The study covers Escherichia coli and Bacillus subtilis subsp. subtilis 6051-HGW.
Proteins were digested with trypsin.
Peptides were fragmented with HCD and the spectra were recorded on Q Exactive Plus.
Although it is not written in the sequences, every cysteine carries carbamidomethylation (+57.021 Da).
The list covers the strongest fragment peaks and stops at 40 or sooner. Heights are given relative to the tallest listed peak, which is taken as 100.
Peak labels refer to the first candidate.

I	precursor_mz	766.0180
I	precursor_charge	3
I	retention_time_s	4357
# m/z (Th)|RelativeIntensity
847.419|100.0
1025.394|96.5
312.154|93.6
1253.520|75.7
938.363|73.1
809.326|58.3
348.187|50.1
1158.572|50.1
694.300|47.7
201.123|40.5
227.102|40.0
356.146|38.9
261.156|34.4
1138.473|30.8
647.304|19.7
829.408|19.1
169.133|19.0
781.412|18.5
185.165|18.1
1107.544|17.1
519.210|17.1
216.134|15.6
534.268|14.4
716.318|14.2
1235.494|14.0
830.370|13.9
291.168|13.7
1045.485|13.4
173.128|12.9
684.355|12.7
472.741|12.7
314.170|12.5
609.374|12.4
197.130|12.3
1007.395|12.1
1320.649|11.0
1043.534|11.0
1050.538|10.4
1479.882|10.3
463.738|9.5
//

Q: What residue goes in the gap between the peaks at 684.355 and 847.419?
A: Observed difference: 163.064. Matching residue: tyrosine (Y). Residue mass: 163.063.

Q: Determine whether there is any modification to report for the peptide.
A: Nope.

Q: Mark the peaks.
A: y2 (261.156); y3 (348.187); y4 (534.268); y5 (694.300); y6 (809.326); y7 (938.363); y8 (1025.394); y9 (1138.473); y10 (1253.520); b2 (201.123); b6 (684.355); b7 (847.419); b8 2+ (472.741); b9 (1043.534); b10 (1158.572); y8-H2O (1007.395); y10-H2O (1235.494); y12-H2O 2+ (716.318); b7-H2O (829.408); b8-H2O 2+ (463.738); a2 (173.128); internal-PV-CO (169.133); internal-PV (197.130); internal-SK (216.134); internal-PE (227.102); internal-PVD (312.154); internal-PEE (356.146); internal-PEEY (519.210)

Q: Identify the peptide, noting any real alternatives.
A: ISKPEEYPVDLSEDCWSNK
ID confidence: confident
Close rivals: n/a

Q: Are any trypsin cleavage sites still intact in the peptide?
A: None were missed.

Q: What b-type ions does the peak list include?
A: b2, b6, b7, b8, b9 and b10.

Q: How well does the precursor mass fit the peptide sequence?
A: theoretical_mz=766.0195; error=-1.9 ppm.